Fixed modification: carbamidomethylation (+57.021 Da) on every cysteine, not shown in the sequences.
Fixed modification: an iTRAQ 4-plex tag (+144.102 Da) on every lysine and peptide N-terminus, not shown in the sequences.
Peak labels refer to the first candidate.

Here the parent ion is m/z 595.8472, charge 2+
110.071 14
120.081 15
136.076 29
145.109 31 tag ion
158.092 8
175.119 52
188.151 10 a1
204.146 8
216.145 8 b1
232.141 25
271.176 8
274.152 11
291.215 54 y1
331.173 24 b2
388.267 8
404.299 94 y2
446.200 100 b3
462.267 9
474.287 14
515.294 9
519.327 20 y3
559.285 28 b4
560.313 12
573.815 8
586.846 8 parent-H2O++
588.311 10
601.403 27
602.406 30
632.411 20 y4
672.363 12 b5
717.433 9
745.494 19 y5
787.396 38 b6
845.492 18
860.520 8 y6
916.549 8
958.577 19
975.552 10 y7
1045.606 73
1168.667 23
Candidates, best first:
  ADDILDLK | 99%
Modified residues: only the fixed ones; Molecular formula: C47[13C]6H91N11[15N]2O17; Calculated monoisotopic mass: 1189.6798 Da; Error: +0.0 ppm; Intensity explained: 52%; Cleavages seen: 7 of 7; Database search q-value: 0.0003; Measured neutral mass: 1189.680 Da

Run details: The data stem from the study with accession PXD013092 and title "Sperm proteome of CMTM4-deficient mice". The sample is from Mus musculus. The sample: material: sperm; itraq mix: Cmtm4 knockout and wild type. Protease for the digest: trypsin. Measurements were performed with Q Exactive as the instrument.